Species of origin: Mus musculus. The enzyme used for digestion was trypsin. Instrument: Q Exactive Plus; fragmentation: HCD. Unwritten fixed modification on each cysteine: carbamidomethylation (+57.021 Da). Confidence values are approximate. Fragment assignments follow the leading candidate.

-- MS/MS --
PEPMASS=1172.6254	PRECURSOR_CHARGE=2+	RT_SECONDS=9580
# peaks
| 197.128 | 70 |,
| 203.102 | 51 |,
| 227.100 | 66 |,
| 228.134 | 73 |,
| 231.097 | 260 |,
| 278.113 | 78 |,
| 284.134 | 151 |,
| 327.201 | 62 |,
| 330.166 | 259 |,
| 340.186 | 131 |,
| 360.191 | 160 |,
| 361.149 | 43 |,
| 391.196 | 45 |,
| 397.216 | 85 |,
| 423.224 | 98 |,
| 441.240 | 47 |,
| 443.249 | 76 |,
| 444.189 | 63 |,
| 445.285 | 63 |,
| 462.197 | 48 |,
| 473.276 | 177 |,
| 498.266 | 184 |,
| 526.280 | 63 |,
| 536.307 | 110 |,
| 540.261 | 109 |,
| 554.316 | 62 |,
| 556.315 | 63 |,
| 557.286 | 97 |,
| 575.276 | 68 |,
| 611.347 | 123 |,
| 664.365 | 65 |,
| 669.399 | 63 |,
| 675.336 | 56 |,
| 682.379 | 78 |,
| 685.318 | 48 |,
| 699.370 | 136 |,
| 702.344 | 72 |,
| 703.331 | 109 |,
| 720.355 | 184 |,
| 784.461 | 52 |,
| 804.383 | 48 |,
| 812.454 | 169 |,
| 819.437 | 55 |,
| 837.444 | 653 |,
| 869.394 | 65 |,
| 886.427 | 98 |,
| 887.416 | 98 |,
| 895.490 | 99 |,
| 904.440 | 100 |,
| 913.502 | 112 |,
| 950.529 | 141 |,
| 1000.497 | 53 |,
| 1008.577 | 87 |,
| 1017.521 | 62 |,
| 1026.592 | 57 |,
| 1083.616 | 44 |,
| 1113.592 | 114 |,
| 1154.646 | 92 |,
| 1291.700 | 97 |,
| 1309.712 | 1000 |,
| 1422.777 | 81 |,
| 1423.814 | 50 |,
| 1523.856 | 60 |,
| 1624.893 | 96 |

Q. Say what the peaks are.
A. 197.128: internal PV, 203.102: a2, 227.100: internal PE, 228.134: internal LN, 231.097: b2, 278.113: internal NY, 284.134: y3, 327.201: internal VLN, 330.166: b3, 340.186: internal LPE, 360.191: internal PVY, 391.196: internal LNY, 397.216: y4, 443.249: b4, 473.276: internal IPVY, 498.266: y5, 540.261: b5-NH3, 554.316: internal PEITI, 557.286: b5, 611.347: y6, 699.370: internal PVYLPE, 702.344: b6-H2O, 703.331: b6-NH3, 720.355: b6, 804.383: b7-NH3, 819.437: y8-H2O, 837.444: y8, 904.440: b8-H2O, 950.529: y9, 1017.521: b9-H2O, 1113.592: y10, 1291.700: y12-H2O, 1309.712: y12, 1523.856: y14, 1624.893: y15

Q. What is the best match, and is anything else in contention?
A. TEVLNYTTIPVYLPEITIGAH, 99%

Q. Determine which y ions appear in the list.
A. y3, y4, y5, y6, y8, y9, y10, y12, y14 and y15.